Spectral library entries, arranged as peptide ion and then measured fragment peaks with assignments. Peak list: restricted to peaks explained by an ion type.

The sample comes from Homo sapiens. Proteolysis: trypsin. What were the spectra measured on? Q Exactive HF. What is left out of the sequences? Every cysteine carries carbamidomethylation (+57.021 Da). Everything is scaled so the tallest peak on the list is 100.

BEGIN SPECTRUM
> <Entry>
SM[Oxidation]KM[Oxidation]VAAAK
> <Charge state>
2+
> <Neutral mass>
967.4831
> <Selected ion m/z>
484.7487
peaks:
129.1023 : 100 <y1-H2O>
130.0862 : 36 <y1-NH3>
147.1129 : 53 <y1>
171.0764 : 34 <b2-CH4SO>
200.1393 : 12 <y2-H2O>
218.1496 : 25 <y2>
235.0748 : 11 <b2>
289.1858 : 11 <y3>
335.7127 : 9 <y7-CH4SO^2+>
367.7154 : 14 <y7^2+>
452.7493 : 56 <precursor-CH4SO^2+>
459.2917 : 13 <y5>
542.3286 : 38 <y6-CH4SO>
606.3257 : 16 <y6>
670.4266 : 42 <y7-CH4SO>
734.4217 : 16 <y7>
END SPECTRUM
Certainty: very strong

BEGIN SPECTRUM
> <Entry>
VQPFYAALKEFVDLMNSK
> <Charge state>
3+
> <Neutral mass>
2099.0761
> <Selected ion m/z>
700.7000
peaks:
120.0810 : 41 <immonium F>
129.1021 : 50 <y1-H2O>
211.1072 : 48 <b2-NH3>
217.1335 : 100 <int PF-CO>
228.1336 : 79 <b2>
234.1463 : 14 <y2>
245.1284 : 57 <int PF>
306.1448 : 16 <int YAA>
348.1878 : 43 <y3>
479.2276 : 54 <y4>
550.2652 : 50 <int PFYAA>
592.3121 : 17 <y5>
663.3515 : 15 <int PFYAAL>
707.3324 : 14 <y6>
814.9148 : 14 <y14^2+>
936.9761 : 21 <y16^2+>
953.4733 : 17 <y8>
1082.5131 : 19 <y9>
1210.6024 : 20 <y10>
1323.6843 : 18 <y11>
1394.7479 : 17 <y12>
END SPECTRUM
Certainty: very strong

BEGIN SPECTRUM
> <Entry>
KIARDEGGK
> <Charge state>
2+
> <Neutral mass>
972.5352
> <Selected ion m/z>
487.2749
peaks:
101.1079 : 5 <a1>
129.1024 : 100 <y1-H2O>
130.0862 : 16 <y1-NH3>
147.1129 : 17 <y1>
186.1235 : 6 <y2-H2O>
204.1351 : 11 <y2>
214.1918 : 3 <a2>
224.1758 : 2 <b2-H2O>
225.1595 : 1 <b2-NH3>
242.1879 : 2 <b2>
261.1555 : 21 <y3>
372.1864 : 10 <y4-H2O>
390.1981 : 17 <y4>
414.7157 : 6 <y8-NH3^2+>
423.2286 : 13 <y8^2+>
469.3257 : 3 <b4>
478.2662 : 13 <precursor-H2O^2+>
478.7640 : 32 <precursor-NH3^2+>
505.2275 : 3 <y5>
567.3215 : 3 <b5-NH3>
584.3517 : 22 <b5>
661.3259 : 3 <y6>
685.4008 : 3 <a6>
696.3690 : 2 <b6-NH3>
713.3957 : 11 <b6>
714.3512 : 11 <y7-H2O>
715.3447 : 10 <y7-NH3>
732.3649 : 53 <y7>
770.4180 : 5 <b7>
799.4435 : 9 <a8>
809.4231 : 2 <b8-H2O>
810.4105 : 3 <b8-NH3>
827.4375 : 24 <b8>
828.4255 : 16 <y8-NH3>
845.4468 : 59 <y8>
END SPECTRUM
Certainty: very strong